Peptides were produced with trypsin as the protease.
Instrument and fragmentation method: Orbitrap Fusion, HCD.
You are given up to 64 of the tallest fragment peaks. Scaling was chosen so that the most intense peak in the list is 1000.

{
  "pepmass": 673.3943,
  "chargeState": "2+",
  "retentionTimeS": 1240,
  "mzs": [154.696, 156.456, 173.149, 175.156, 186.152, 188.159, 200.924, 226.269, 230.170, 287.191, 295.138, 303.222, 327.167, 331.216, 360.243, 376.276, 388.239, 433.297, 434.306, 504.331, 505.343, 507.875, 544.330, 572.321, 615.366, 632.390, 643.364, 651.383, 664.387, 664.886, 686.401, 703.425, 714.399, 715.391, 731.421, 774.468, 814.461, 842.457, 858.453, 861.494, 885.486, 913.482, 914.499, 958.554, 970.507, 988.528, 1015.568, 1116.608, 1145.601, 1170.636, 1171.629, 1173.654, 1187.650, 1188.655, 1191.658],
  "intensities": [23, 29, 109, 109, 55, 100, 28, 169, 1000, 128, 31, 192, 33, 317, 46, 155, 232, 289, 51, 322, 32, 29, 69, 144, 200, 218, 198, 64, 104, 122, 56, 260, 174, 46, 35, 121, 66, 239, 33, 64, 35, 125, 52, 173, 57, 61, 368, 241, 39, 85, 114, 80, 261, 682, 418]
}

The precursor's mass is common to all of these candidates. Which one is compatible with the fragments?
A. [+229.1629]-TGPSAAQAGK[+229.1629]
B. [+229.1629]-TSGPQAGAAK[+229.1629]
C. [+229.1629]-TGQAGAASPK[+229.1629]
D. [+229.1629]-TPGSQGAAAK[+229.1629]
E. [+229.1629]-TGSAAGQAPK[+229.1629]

Chosen: A ([+229.1629]-TGPSAAQAGK[+229.1629]). The counts of b and y ions that match are 17 for A, 6 for B, 7 for C, 7 for D and 6 for E.

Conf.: 99%
Peak labels: 376.276 = y1, 433.297 = y2, 504.331 = y3, 632.390 = y4, 703.425 = y5, 774.468 = y6, 861.494 = y7, 958.554 = y8, 1015.568 = y9, 331.216 = b1, 388.239 = b2, 572.321 = b4, 643.364 = b5, 714.399 = b6, 842.457 = b7, 913.482 = b8, 970.507 = b9, 615.366 = y4-NH3, 686.401 = y5-NH3, 303.222 = a1, 360.243 = a2, 544.330 = a4, 814.461 = a7, 664.387 = precursor-H2O(2+), 664.886 = precursor-NH3(2+), 327.167 = internal PSAA, 230.170 = tag ion